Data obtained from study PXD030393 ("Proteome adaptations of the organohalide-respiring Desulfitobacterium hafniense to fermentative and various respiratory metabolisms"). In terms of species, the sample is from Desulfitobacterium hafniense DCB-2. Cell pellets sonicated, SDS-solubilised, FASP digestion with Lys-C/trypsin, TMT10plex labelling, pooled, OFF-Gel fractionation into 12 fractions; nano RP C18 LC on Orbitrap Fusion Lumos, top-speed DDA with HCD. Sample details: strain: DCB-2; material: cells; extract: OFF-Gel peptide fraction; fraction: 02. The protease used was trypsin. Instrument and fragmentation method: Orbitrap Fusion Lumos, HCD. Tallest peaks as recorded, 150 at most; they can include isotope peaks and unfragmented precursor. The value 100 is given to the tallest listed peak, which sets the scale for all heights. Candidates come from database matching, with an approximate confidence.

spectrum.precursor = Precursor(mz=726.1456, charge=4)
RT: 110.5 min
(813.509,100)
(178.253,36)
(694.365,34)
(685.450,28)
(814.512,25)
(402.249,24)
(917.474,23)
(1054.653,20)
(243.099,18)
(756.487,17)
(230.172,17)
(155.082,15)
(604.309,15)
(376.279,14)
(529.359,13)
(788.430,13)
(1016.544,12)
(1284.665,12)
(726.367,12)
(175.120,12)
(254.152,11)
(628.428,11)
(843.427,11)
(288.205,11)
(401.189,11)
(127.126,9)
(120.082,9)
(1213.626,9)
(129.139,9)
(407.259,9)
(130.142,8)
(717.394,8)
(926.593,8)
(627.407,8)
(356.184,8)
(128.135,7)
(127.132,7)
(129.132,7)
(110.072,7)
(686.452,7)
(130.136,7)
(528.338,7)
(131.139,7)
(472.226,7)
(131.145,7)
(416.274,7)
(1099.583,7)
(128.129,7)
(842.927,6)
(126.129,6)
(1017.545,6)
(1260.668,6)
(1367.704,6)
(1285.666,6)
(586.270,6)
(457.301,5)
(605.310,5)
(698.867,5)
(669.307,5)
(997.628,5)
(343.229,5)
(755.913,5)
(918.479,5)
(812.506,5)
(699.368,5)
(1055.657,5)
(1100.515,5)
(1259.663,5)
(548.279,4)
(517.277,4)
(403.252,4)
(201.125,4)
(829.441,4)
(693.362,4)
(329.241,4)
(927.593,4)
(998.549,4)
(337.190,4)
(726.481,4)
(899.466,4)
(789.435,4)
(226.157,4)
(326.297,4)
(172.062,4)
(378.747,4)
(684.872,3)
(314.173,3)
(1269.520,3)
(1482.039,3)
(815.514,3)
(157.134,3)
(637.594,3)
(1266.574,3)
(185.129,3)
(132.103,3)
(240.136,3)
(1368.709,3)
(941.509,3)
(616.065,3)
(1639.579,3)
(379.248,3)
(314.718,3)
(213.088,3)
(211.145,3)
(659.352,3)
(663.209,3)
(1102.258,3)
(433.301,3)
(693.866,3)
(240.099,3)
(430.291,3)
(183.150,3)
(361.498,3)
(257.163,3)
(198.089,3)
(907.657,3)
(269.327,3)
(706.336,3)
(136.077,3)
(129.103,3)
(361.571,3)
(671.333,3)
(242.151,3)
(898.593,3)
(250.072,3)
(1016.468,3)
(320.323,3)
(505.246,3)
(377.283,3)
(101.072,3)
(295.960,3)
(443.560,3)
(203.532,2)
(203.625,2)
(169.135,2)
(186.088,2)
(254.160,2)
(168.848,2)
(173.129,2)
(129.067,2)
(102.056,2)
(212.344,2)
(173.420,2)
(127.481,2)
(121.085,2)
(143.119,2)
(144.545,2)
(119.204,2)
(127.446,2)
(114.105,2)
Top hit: [TMT6plex]-VSIVGAGIAGVPGVM[Oxidation]ANM[Oxidation]VEALSDAGVR
Estimated confidence: 0.98
Lower-ranked matches: -
Modifications: a TMT 6/10/11-plex tag on the N-terminus, oxidation on M15 and oxidation on M18
Formula: C121[13C]4H214N33[15N]O40S2
Monoisotopic mass: 2900.5303 Da
Precursor error: +7.9 ppm
Share of listed intensity explained: 59%
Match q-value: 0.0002
Species: Desulfitobacterium hafniense
Precursor neutral mass: 2900.553 Da
Stretches of unproven order: V11-M18, A25-V27
Fragment assignments:
y1 +R 175.120
y4 +AGV 402.249
y5 +D 517.277
y6 +S 604.309
y7 +L 717.394
y8 +A 788.430
y9 +E 917.474
y10 +V 1016.544
b1 +[TMT6plex]-V 329.241
b2 +S 416.274
b3 +I 529.359
b4 +V 628.428
b5 +G 685.450
b6 +A 756.487
b7 +G 813.509
b8 +I 926.593
b9 +A 997.628
b10 +G 1054.653
y2-17 257.163
y9-18 899.466
y11-64 1099.583
y12-64 1213.626
y13-64 1284.665
a8 898.593
int GA-28 101.072
int GA 129.067
int PG 155.082
int IA-28 157.134
int SI-28 173.129
int IA 185.129
int AN 186.088
int SI 201.125
int AGI 242.151
int GVP 254.152
int EAL 314.173
int PGVM[Oxidation] 401.189
int PGVM[Oxidation]A 472.226
int PGVM[Oxidation]AN 586.270
immonium E 102.056
tag ion 230.172
reporter 126.129
reporter 127.126
reporter 127.132
reporter 128.129
reporter 128.135
reporter 129.132
reporter 129.139
reporter 130.136
reporter 130.142
reporter 131.139
reporter 131.145
y4 isotope 403.252
y6 isotope 605.310
b5 isotope 686.452
y8 isotope 789.435
b7 isotope 814.512
b7 2nd isotope 815.514
y9 isotope 918.479
b8 isotope 927.593
y10 isotope 1017.545
b10 isotope 1055.657
y13-64 isotope 1285.666